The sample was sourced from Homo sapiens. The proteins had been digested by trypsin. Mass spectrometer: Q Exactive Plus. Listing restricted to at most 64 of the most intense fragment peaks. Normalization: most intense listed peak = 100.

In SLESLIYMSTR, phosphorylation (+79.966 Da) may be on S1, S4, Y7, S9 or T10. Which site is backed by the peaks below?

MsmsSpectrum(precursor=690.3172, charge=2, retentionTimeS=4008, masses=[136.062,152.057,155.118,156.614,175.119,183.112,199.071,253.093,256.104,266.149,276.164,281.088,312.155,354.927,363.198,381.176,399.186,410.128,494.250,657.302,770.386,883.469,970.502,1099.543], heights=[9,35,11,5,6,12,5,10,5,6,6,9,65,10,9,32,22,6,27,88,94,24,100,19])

S1 fits b2 at 281.088, y8 at 970.502 and y9 at 1099.543; the alternative, S4, fails to. The ion evidence from y5 at 657.302, y6 at 770.386 and y8 at 970.502 matches a modified S1 and not a modification on Y7. What is seen for y5 at 657.302, y6 at 770.386 and y8 at 970.502 fits S1 and does not fit S9. The site is S1: S[Phospho]LESLIYMSTR.

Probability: 99%
Identified fragments: 175.119 y1; 183.112 b2-H3PO4; 253.093 a2; 276.164 y2; 281.088 b2; 312.155 b3-H3PO4; 363.198 y3; 399.186 b4-H3PO4; 410.128 b3; 657.302 y5; 770.386 y6; 883.469 y7; 970.502 y8; 1099.543 y9